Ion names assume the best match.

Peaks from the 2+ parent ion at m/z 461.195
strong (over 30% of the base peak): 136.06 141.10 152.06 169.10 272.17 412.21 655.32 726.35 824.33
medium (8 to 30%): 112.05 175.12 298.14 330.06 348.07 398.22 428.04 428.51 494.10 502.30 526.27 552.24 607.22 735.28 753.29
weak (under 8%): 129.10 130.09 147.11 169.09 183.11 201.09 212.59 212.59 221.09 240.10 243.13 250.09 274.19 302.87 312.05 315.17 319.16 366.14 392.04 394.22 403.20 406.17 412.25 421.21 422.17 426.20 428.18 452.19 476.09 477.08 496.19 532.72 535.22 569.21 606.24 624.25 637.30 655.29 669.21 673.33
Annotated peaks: 272.17 = y2, 412.21 = prec-H3PO4 2+, 169.10 = b2, 141.10 = a2, 726.35 = y7-H3PO4, 655.32 = y6-H3PO4, 824.33 = y7, 298.14 = b3, 552.24 = b6-H3PO4, 753.29 = y6, 398.22 = y4-H3PO4, 526.27 = y5-H3PO4, 175.12 = y1, 735.28 = y6-H2O, 607.22 = y5-NH3, 426.20 = b4, 496.19 = y4, 606.24 = y5-H2O, 624.25 = y5, 201.09 = int(AE), 452.19 = prec-H2O 2+
Peptide call: PAEQGS(+79.97)PR (secure)
PTMs: phosphorylation on S6 | Formula: C34H57N12O16P | Explained intensity: 60% | Species: Homo sapiens | Neutral mass: 920.375 Da | Cleavage: one end was not made by the enzyme | Order taken from the database: G5-S6

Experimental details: Sample from Homo sapiens. Sample conditions: material: brain tissue, entorhinal cortex; clinical group: Alzheimer's disease (Braak stage III-IV); extract: Fe(III)-IMAC phosphopeptide enrichment. Proteins were subjected to digestion with trypsin. MS instrument: Q Exactive HF | fragmentation: HCD.